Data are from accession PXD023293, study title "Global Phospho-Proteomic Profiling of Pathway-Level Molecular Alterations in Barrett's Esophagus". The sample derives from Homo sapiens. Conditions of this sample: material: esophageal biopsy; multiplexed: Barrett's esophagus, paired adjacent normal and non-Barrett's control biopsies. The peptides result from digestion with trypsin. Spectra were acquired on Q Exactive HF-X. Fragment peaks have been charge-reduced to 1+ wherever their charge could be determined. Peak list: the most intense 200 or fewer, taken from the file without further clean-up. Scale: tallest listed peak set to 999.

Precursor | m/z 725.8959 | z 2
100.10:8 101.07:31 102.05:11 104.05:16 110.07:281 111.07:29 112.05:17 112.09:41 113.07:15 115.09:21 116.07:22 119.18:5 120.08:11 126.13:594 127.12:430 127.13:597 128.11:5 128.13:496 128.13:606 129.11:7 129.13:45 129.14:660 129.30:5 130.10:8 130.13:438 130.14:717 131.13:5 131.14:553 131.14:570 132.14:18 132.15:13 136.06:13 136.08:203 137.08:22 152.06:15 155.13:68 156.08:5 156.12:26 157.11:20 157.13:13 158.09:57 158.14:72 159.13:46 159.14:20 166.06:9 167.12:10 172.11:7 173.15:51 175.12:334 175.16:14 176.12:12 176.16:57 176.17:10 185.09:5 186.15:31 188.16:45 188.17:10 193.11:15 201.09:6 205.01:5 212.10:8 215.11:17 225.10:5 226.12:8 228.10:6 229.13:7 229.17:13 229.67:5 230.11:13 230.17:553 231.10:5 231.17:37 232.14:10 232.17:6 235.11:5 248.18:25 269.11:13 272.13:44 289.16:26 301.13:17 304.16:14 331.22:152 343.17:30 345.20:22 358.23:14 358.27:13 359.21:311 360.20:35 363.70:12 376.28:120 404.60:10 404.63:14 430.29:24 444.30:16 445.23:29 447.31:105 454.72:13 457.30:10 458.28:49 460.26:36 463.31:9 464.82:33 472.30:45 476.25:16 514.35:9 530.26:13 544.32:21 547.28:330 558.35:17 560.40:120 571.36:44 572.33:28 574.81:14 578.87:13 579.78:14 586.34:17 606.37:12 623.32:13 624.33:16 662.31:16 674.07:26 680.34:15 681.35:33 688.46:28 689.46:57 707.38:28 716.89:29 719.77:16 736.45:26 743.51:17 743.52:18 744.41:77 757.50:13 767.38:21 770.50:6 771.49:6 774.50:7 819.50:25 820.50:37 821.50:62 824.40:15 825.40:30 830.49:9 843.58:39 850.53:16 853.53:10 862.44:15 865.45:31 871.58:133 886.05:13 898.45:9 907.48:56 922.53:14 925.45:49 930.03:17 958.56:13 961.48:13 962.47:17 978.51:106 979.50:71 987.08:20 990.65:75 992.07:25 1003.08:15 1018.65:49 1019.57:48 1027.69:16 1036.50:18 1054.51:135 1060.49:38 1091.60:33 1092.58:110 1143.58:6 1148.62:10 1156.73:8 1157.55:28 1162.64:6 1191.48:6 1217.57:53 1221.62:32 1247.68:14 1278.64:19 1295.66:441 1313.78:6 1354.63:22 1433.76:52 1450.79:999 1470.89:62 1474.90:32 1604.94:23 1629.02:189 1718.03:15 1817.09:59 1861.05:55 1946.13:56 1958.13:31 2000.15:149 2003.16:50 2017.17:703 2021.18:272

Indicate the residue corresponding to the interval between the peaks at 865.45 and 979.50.
Here the gap is 114.05, a match for asparagine (N) with its residue mass of 114.04.

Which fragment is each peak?
y1 (175.12); y2 (232.14); y3 (289.16); y4 (360.20); y6 (544.32); y7 (707.38); y9 (865.45); y10 (979.50); y11 (1092.58); b1 (359.21); b2 (472.30); b3 (586.34); b5 (744.41); b6 (907.48); b7 (978.51); b8 (1091.60); b9 (1162.64); y1-H2O (157.11); y1-NH3 (158.09); y2-NH3 (215.11); y3-NH3 (272.13); y4-NH3 (343.17); y10-NH3 (962.47); b7-NH3 (961.48); a1 (331.22); a2 (444.30); a3 (558.35); precursor-H2O^2 (716.89); precursor (1450.79); immonium E (102.05); immonium R-NH3 (112.09); immonium R (129.11); immonium Y (136.08); intact tag (230.17); reporter (126.13); reporter (127.12); reporter (127.13); reporter (128.13); reporter (128.13); reporter (129.13); reporter (129.14); reporter (130.13); reporter (130.14); reporter (131.13); reporter (131.14); reporter (131.14); reporter M+1 (132.14); reporter M+1 (132.15); immonium Y M+1 (137.08); y1 M+1 (176.12); intact tag M+1 (231.17); intact tag M+2 (232.17)

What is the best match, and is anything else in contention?
(+229.16)-ELNGTYAIAGGR
Probability correct: 99%

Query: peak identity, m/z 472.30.
The peak at m/z 472.30 belongs to b2, i.e. the first 2 residues (EL), charge 1+.